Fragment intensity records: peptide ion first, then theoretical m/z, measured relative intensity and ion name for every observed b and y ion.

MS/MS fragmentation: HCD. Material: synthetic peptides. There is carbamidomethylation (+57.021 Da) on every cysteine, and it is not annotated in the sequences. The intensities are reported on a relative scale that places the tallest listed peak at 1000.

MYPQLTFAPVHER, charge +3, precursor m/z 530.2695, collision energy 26
175.119[14] y1
221.114[13] y3(2+)
295.111[138] b2
304.162[11] y2
319.174[115] y5(2+)
354.693[24] y6(2+)
428.227[17] y7(2+)
441.220[42] y3
478.751[36] y8(2+)
520.222[4] b4
535.293[70] y9(2+)
540.289[16] y4
599.322[46] y10(2+)
633.307[5] b5
637.342[172] y5
647.849[1000] y11(2+)
708.379[70] y6
729.380[86] y12(2+)
734.354[6] b6
855.447[70] y7
881.423[6] b7
952.460[4] b8
956.495[78] y8
1069.579[88] y9
1197.637[4] y10

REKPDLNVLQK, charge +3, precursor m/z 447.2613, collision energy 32
147.113[1000] y1
244.166[136] y4(2+)
275.171[290] y2
286.151[287] b2
301.187[57] y5(2+)
313.666[500] b5(2+)
370.208[253] b6(2+)
388.255[402] y3
414.246[403] b3
415.243[67] y7(2+)
427.230[414] b7(2+)
463.769[133] y8(2+)
476.764[821] b8(2+)
487.324[189] y4
511.299[122] b4
533.306[132] b9(2+)
597.336[86] b10(2+)
601.367[311] y5
626.326[464] b5
714.451[151] y6
739.410[189] b6
853.453[257] b7
952.521[136] b8
1065.605[90] b9

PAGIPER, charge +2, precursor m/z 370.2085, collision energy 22
169.097[334] b2
175.119[97] y1
226.119[167] b3
339.203[215] b4
401.214[641] y3
514.298[41] y4
565.298[27] b6
571.320[1000] y5
642.357[809] y6